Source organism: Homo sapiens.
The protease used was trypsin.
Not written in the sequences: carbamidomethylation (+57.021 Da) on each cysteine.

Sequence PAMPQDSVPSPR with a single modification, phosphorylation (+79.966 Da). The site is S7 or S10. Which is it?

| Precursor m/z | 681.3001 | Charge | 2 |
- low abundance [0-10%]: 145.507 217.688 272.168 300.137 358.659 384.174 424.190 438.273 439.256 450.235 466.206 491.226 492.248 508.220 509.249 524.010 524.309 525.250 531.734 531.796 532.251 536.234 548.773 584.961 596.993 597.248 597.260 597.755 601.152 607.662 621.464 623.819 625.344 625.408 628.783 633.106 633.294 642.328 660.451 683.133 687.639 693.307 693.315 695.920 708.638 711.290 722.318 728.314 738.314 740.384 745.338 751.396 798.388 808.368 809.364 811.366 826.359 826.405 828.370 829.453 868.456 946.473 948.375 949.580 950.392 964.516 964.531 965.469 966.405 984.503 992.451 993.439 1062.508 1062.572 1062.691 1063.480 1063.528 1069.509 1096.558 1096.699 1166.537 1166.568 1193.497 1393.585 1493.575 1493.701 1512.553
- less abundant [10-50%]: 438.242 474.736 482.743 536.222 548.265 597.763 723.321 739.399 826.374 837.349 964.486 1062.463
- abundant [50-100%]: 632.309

S10 is the site: PAMPQDSVPS(ph)PR. y4 at 536.222 and b8 at 826.374: consistent with S10, not with S7.

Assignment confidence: 0.99
Explained peaks:
y2	272.168
y4	536.222
y6	722.318
y7	837.349
y9	1062.463
y9^2	531.734
y10	1193.497
y10^2	597.260
b3	300.137
b5	525.250
b8	826.374
y4-H3PO4	438.242
y8-NH3	948.375
y9-H3PO4	964.486
y9-H3PO4^2	482.743
y10-H3PO4^2	548.265
y11-H3PO4	1166.568
b5-NH3	508.220
b8-H2O	808.368
b10-H3PO4	992.451
precursor-H3PO4^2	632.309